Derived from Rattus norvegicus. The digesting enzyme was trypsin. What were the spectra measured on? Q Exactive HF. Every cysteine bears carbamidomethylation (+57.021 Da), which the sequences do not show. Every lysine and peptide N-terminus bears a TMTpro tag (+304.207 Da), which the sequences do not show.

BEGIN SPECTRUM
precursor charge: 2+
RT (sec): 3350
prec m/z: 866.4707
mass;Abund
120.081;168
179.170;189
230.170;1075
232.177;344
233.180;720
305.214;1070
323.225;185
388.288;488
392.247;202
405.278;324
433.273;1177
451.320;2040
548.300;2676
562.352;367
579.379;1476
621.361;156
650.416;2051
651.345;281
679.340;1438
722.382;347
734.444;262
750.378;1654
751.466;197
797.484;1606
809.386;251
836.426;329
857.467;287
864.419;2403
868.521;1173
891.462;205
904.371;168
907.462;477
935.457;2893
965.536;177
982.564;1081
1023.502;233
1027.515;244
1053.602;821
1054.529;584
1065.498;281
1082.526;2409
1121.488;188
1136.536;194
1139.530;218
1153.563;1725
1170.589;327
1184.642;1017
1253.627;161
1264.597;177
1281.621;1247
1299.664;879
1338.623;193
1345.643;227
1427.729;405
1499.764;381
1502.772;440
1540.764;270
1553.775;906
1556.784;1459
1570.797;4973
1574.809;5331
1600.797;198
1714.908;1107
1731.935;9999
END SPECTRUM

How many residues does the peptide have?
It contains 10 residues.

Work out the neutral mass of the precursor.
(m/z − 1.00728) × 2 = 1730.927 Da.

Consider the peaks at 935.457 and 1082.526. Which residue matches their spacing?
Gap of 147.069 observed, consistent with residue mass 147.068 for phenylalanine (F).

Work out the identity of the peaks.
451.320 [y1], 579.379 [y2], 650.416 [y3], 797.484 [y4], 868.521 [y5], 982.564 [y6], 1053.602 [y7], 1184.642 [y8], 1299.664 [y9], 433.273 [b1], 548.300 [b2], 679.340 [b3], 750.378 [b4], 864.419 [b5], 935.457 [b6], 1082.526 [b7], 1153.563 [b8], 1281.621 [b9], 562.352 [y2-NH3], 965.536 [y6-NH3], 1065.498 [b7-NH3], 1136.536 [b8-NH3], 1264.597 [b9-NH3], 405.278 [a1], 651.345 [a3], 722.382 [a4], 836.426 [a5], 907.462 [a6], 1054.529 [a7], 1253.627 [a9], 857.467 [parent-H2O(2+)], 1731.935 [parent], 120.081 [immonium F], 305.214 [tag ion]

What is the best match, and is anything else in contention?
QDMANAFAQK - 0.99

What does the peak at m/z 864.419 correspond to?
The ion at m/z 864.419 is b5, corresponding to the first 5 residues (QDMAN), charge 1+.

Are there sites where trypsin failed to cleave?
The peptide contains none.

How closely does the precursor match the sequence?
Computed m/z 866.4708, giving -0.1 ppm error.

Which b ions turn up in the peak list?
b1, b2, b3, b4, b5, b6, b7, b8 and b9.